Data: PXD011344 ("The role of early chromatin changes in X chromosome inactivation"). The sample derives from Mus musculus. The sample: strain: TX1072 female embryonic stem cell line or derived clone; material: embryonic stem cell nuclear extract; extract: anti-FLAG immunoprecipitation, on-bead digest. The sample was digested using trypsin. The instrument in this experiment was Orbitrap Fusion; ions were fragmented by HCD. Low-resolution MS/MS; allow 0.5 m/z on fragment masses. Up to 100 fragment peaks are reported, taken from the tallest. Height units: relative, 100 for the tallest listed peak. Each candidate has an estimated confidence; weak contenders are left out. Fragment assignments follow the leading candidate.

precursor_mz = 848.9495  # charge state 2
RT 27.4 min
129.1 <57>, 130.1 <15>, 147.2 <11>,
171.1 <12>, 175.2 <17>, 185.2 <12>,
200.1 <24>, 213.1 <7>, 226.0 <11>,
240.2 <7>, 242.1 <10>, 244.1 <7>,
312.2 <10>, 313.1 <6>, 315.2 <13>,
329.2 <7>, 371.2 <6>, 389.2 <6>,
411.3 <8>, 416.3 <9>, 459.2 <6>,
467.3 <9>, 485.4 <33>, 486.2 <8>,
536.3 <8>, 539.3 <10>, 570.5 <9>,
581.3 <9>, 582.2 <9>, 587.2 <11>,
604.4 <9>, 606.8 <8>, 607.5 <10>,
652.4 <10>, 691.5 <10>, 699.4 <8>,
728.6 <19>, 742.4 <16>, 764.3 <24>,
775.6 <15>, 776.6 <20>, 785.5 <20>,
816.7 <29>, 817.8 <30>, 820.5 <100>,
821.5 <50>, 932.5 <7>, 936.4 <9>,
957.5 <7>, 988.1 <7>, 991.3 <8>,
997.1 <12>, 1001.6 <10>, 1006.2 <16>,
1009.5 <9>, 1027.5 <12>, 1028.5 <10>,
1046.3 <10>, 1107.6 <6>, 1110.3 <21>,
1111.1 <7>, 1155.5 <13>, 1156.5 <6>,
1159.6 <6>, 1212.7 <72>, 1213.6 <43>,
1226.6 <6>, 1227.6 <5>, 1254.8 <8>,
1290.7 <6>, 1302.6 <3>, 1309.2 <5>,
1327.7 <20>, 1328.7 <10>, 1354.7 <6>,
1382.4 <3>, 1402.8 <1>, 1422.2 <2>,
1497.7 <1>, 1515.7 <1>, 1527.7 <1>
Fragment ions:
175.2: y1 +R
312.2: y2 +H
411.3: y3 +V
539.3: y4 +Q
652.4: y5 +I
1001.6: y7 +YW
1212.7: y9 +PN
606.8: y9(2+)
1327.7: y10 +D
728.6: y11(2+) +K
171.1: b2 +AV
242.1: b3 +A
485.4: b5 +KD
820.5: y6-H2O
467.3: b5-H2O
1027.5: b9-H2O
486.2: b5 iso1
821.5: y6-H2O iso1
1213.6: y9 iso1
1328.7: y10 iso1
Top candidate: AVAKDPNYWIQVHR
Estimated confidence: firm
Modifications: none
Molecular formula: C78H117N23O20
Precursor error: -0.0 ppm
Explained intensity: 42%
Order not fixed by the main ion series: A1-V2, P6-N7, Y8-W9